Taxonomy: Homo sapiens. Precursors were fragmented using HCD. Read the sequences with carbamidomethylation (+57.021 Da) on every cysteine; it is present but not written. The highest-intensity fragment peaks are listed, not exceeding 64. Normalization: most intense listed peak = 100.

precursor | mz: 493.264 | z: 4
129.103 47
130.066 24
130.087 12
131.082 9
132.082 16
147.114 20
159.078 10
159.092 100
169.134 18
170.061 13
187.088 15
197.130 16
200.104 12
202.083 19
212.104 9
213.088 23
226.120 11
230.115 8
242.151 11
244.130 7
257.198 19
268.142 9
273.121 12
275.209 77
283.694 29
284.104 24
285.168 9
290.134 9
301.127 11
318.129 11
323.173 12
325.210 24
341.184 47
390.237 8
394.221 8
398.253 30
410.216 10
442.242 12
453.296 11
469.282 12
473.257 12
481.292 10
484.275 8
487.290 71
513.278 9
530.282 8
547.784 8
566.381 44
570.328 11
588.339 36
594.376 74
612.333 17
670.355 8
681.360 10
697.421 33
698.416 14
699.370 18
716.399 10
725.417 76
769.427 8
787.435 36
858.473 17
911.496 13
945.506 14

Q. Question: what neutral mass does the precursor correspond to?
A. 1969.027 Da, from (m/z − 1.00728) × 4.

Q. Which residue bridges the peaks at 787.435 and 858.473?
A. The observed gap, 71.038, agrees with the residue mass of alanine (A), 71.037.

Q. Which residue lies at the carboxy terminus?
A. Lysine [K].

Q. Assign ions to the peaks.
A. 147.114 y1, 275.209 y2, 390.237 y3, 487.290 y4, 588.339 y5, 716.399 y6, 787.435 y7, 394.221 y7++, 858.473 y8, 945.506 y9, 473.257 y9++, 530.282 y10++, 242.151 b2, 398.253 b3, 594.376 b5, 725.417 b6, 911.496 b7, 513.278 b8++, 129.103 y1-H2O, 130.087 y1-NH3, 257.198 y2-H2O, 469.282 y4-H2O, 570.328 y5-H2O, 699.370 y6-NH3, 769.427 y7-H2O, 547.784 b9-H2O++, 566.381 a5, 697.421 a6, 131.082 int SA-CO, 159.078 int SA, 169.134 int PV-CO, 197.130 int PV, 200.104 int AQ, 202.083 int NS, 212.104 int QT-H2O, 213.088 int PD, 230.115 int QT, 244.130 int DK, 273.121 int NSA, 285.168 int QR, 290.134 int MW-CO, 318.129 int MW, 341.184 int PDK, 481.292 int QRPV, 484.275 int RPVM, 159.092 imm. W

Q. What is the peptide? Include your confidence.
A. {"LQRPVMWNSAAQTPDKK": "firm, 99%"}

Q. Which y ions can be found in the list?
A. y1, y2, y3, y4, y5, y6, y7, y8, y9 and y10.

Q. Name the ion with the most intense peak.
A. The signal at m/z 159.092 is annotated imm. W: the immonium ion of tryptophan.

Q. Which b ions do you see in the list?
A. b2, b3, b5, b6, b7 and b8.